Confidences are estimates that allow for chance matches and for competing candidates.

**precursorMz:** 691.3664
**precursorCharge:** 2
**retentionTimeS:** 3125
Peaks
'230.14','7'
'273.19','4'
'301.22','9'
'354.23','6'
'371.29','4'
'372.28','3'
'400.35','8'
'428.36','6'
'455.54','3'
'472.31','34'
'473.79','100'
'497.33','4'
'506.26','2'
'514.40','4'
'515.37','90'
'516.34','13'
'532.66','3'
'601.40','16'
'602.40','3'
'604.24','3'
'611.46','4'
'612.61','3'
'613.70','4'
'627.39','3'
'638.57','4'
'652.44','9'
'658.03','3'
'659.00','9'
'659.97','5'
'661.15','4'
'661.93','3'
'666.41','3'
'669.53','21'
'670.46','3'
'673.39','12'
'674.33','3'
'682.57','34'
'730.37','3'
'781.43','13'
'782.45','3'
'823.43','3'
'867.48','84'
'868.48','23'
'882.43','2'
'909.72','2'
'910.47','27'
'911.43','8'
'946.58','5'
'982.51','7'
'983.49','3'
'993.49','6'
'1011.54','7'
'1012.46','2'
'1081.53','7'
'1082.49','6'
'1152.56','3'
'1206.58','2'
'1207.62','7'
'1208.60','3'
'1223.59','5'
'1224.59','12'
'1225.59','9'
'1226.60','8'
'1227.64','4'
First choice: [TMT6plex]-AVDHEETPVR
How sure: 99%
Could also be: none in contention
PTMs: a TMT 6/10/11-plex tag on the N-terminus; Formula: C56[13C]4H97N16[15N]O20; Share of listed intensity explained: 62%; Cleavages seen: 8 of 9; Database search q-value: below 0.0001
Annotated peaks: y3 (371.29); y4 (472.31); y5 (601.40); y6 (730.37); y7 (867.48); y8 (982.51); y9 (1081.53); b1 (301.22); b2 (400.35); b3 (515.37); b4 (652.44); b5 (781.43); b6 (910.47); b7 (1011.54); b9 (1207.62); y3-NH3 (354.23); b3-H2O (497.33); b7-H2O (993.49); a1 (273.19); prec-H2O++ (682.57); b3 13C (516.34); y5 13C (602.40); b5 13C (782.45); y7 13C (868.48); b6 13C (911.43); y8 13C (983.49); b7 13C (1012.46); y9 13C (1082.49); b9 13C (1208.60)

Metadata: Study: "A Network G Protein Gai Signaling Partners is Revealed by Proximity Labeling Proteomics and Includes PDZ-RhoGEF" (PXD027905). The sample was taken from Homo sapiens. Digested with trypsin. MS/MS on Orbitrap Fusion, fragmentation by CID. Fragment masses are of low resolution, good to about 0.5 m/z.